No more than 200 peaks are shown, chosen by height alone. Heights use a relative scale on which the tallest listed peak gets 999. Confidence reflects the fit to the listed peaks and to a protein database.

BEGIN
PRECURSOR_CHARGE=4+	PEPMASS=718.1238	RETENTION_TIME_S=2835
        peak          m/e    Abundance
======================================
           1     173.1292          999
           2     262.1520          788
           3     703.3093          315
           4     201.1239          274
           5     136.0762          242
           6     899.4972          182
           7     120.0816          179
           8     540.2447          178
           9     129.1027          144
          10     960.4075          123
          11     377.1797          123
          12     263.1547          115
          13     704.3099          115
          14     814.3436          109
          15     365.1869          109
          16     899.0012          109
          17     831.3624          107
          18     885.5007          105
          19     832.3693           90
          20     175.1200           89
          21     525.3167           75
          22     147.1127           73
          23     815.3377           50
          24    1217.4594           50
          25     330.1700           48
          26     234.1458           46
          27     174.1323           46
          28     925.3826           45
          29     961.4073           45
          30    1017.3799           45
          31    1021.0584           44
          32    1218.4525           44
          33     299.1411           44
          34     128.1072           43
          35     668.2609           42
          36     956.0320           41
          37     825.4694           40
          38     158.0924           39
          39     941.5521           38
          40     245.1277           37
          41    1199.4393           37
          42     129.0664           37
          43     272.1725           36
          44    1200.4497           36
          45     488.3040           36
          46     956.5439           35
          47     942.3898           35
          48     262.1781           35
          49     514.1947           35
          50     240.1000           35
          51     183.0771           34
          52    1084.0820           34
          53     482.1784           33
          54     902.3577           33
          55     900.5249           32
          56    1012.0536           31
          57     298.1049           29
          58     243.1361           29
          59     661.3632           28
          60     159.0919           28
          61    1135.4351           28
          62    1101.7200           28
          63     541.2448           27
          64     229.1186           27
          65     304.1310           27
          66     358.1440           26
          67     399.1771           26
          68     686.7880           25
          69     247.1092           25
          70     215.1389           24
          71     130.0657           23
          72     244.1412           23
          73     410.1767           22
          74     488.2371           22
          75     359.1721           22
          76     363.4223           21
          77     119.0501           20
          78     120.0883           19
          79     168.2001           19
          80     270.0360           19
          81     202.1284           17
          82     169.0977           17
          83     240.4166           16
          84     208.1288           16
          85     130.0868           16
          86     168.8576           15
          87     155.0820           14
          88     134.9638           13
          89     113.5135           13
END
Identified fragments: y1 (175.1200) | y2 (262.1520) | y3 (377.1797) | y4 (540.2447) | y5 (703.3093) | y6 (831.3624) | y7 (960.4075) | b13^2+ (825.4694) | b14^2+ (899.0012) | b17^2+ (1084.0820) | y1-NH3 (158.0924) | y2-H2O (244.1412) | y2-NH3 (245.1277) | y3-H2O (359.1721) | y6-NH3 (814.3436) | y7-H2O (942.3898) | int(LT) (215.1389) | int(IE) (243.1361) | F immonium (120.0816) | Y immonium (136.0762) | y2 isotope (263.1547) | y4 isotope (541.2448) | y5 isotope (704.3099) | y6 isotope (832.3693) | b14^2+ isotope (899.4972) | y7 isotope (961.4073)
Best match: KLTLQRKREEYFGFIEQYYDSR, probability 90%
Modifications: none
Elemental formula: C131H197N35O38
Source protein: TBC1 domain family member 22B (TBC1D22B, Q9NU19)
Position in protein: 235-256
Observed mass: 2868.466 Da
Stretches of unproven order: K1-G13

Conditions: Sampled organism(s): Homo sapiens. Digestion of the proteins employed trypsin. Fragmentation was carried out by HCD.